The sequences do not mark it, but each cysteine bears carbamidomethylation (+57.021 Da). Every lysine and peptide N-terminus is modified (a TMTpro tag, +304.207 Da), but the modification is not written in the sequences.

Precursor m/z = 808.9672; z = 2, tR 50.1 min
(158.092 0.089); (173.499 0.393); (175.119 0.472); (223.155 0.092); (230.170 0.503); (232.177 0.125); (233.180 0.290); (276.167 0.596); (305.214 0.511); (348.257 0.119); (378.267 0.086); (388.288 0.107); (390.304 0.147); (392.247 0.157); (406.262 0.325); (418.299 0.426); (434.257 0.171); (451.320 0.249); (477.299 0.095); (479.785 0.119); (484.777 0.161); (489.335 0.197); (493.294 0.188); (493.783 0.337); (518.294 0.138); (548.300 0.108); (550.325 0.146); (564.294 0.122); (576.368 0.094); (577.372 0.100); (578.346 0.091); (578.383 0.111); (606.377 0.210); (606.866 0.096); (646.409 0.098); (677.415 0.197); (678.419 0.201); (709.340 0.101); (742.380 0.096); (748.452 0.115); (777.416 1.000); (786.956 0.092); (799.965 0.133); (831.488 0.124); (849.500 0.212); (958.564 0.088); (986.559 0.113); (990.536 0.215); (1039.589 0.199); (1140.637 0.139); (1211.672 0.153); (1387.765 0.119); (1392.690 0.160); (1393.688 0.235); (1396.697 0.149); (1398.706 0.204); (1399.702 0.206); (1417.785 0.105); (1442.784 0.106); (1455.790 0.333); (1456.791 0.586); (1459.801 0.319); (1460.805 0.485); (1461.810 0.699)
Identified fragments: y1-NH3 at 158.092, y1 at 175.119, y2 at 276.167, whole tag at 305.214, a1 at 378.267, b1 at 406.262, b2 at 477.299, b7-H2O²⁺ at 484.777, b7²⁺ at 493.783, y4 at 518.294, b8²⁺ at 550.325, b3 at 578.346, b9²⁺ at 606.866, b5 at 748.452, precursor-H2O²⁺ at 799.965, b6-H2O at 831.488, b6 at 849.500, a7 at 958.564, b7 at 986.559, y9 at 1039.589, y10 at 1140.637, y11 at 1211.672
Proposed peptide: TATGLTHIIETR
Match probability: 99%
Mods: only the fixed ones
Theoretical neutral mass: 1615.9218 Da
Error: -1.2 ppm
Matched intensity: 31%
Backbone bonds with an ion: 10 of 11
From protein: Vacuolar protein sorting 13 homolog C (Vps13c, A0A8I5ZMR7)
Position in protein: 650-661
Species: Rattus norvegicus
Measured neutral mass: 1615.920 Da
Stretches of unproven order: G4-L5

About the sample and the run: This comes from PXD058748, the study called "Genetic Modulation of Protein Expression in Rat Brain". organism=Rattus norvegicus. Sample conditions: material: whole brain. Cleavage enzyme: trypsin. Data were collected with HCD fragmentation on Orbitrap Fusion.